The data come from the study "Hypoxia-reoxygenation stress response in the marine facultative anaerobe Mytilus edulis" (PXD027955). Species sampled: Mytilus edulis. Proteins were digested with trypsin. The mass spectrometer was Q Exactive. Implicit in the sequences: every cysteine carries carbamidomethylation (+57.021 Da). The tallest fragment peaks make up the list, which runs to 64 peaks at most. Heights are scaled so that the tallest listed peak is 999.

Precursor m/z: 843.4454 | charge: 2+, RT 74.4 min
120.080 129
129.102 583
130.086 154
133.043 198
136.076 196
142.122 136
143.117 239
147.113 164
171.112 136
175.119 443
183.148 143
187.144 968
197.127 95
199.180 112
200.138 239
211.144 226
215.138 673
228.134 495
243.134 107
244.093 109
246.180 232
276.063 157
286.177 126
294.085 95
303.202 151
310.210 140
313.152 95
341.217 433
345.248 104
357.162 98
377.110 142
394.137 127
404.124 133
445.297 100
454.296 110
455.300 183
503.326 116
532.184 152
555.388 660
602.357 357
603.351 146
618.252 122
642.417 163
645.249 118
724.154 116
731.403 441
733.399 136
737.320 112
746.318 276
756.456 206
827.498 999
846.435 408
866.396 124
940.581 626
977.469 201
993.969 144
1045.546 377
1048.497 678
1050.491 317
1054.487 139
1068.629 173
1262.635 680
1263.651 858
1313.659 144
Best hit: ITCDQQLANSPLVVK
How sure: secure
PTMs: only the fixed ones | Chemical formula: C72H124N20O24S | Calculated mass: 1684.8818 Da | Explained intensity: 42% | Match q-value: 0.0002 | Protein: Carbonic anhydrase (MEDL_57144, A0A8S3URW3) | Residues: 36-50 | Organism: Mytilus edulis | Observed mass: 1684.876 Da | Order taken from the database: I1-T2, C3-Q5, P11-L12
Interpreted peaks:
147.113 y(1)
246.180 y(2)
345.248 y(3)
555.388 y(5)
642.417 y(6)
756.456 y(7)
827.498 y(8)
940.581 y(9)
1068.629 y(10)
215.138 b(2)
618.252 b(5)
746.318 b(6)
129.102 y(1)-18
130.086 y(1)-17
197.127 b(2)-18
357.162 b(3)-18
187.144 a(2)
310.210 PLV internal
377.110 TCD internal
404.124 CDQ internal
532.184 CDQQ internal
133.043 C(cam) immonium